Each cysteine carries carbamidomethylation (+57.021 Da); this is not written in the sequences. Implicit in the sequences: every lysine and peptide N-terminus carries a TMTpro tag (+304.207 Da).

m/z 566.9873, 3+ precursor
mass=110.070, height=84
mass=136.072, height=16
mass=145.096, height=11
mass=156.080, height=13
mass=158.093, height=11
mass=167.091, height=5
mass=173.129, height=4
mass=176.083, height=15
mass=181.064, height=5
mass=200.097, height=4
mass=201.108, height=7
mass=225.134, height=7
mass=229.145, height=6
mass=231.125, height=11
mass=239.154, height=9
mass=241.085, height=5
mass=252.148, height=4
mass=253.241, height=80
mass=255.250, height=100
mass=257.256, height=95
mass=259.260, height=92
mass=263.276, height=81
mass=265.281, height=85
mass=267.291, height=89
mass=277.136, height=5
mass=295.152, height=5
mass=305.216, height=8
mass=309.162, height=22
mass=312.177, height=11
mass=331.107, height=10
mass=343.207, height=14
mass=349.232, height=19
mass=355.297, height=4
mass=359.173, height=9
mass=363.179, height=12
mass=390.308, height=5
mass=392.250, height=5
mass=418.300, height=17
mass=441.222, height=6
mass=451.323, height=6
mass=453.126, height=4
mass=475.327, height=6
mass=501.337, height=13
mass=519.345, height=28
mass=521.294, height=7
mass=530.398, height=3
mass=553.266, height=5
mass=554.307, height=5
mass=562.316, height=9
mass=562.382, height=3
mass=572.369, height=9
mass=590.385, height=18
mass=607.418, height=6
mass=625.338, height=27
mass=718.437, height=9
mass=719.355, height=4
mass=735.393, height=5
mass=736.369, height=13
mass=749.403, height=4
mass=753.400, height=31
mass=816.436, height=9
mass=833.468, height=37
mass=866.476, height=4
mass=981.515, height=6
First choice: LTAQDIQAIEHR
Assignment confidence: very high, 99%
Modifications: only the fixed ones | Chemical formula: C67[13C]7H124N20[15N]2O23 | Precursor error: +0.9 ppm | Residues the ladder does not order: H11-R12
Annotated peaks:
mass=110.070, height=84 [H immonium]
mass=136.072, height=16 [n/a]
mass=145.096, height=11 [n/a]
mass=156.080, height=13 [n/a]
mass=158.093, height=11 [y1-NH3]
mass=167.091, height=5 [n/a]
mass=173.129, height=4 [n/a]
mass=176.083, height=15 [n/a]
mass=181.064, height=5 [n/a]
mass=200.097, height=4 [n/a]
mass=201.108, height=7 [n/a]
mass=225.134, height=7 [n/a]
mass=229.145, height=6 [n/a]
mass=231.125, height=11 [n/a]
mass=239.154, height=9 [n/a]
mass=241.085, height=5 [n/a]
mass=252.148, height=4 [n/a]
mass=253.241, height=80 [n/a]
mass=255.250, height=100 [n/a]
mass=257.256, height=95 [n/a]
mass=259.260, height=92 [n/a]
mass=263.276, height=81 [n/a]
mass=265.281, height=85 [n/a]
mass=267.291, height=89 [n/a]
mass=277.136, height=5 [n/a]
mass=295.152, height=5 [y2-NH3]
mass=305.216, height=8 [cleaved tag]
mass=309.162, height=22 [n/a]
mass=312.177, height=11 [y2]
mass=331.107, height=10 [n/a]
mass=343.207, height=14 [n/a]
mass=349.232, height=19 [n/a]
mass=355.297, height=4 [n/a]
mass=359.173, height=9 [n/a]
mass=363.179, height=12 [n/a]
mass=390.308, height=5 [a1]
mass=392.250, height=5 [n/a]
mass=418.300, height=17 [b1]
mass=441.222, height=6 [y3]
mass=451.323, height=6 [n/a]
mass=453.126, height=4 [n/a]
mass=475.327, height=6 [n/a]
mass=501.337, height=13 [b2-H2O]
mass=519.345, height=28 [b2]
mass=521.294, height=7 [n/a]
mass=530.398, height=3 [n/a]
mass=553.266, height=5 [n/a]
mass=554.307, height=5 [y4]
mass=562.316, height=9 [n/a]
mass=562.382, height=3 [a3]
mass=572.369, height=9 [b3-H2O]
mass=590.385, height=18 [b3]
mass=607.418, height=6 [n/a]
mass=625.338, height=27 [y5]
mass=718.437, height=9 [b4]
mass=719.355, height=4 [n/a]
mass=735.393, height=5 [y6-H2O]
mass=736.369, height=13 [y6-NH3]
mass=749.403, height=4 [n/a]
mass=753.400, height=31 [y6]
mass=816.436, height=9 [b5-NH3]
mass=833.468, height=37 [b5]
mass=866.476, height=4 [y7]
mass=981.515, height=6 [y8]

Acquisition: The sample was sourced from Cricetulus griseus. Conditions of this sample: run type: fraction series; strain: CHO-K1 GS; material: cells; extract: tryptic peptides, high pH reversed-phase fraction; fraction: fraction 2. Digested with trypsin. Tandem mass spectra were obtained on timsTOF Pro.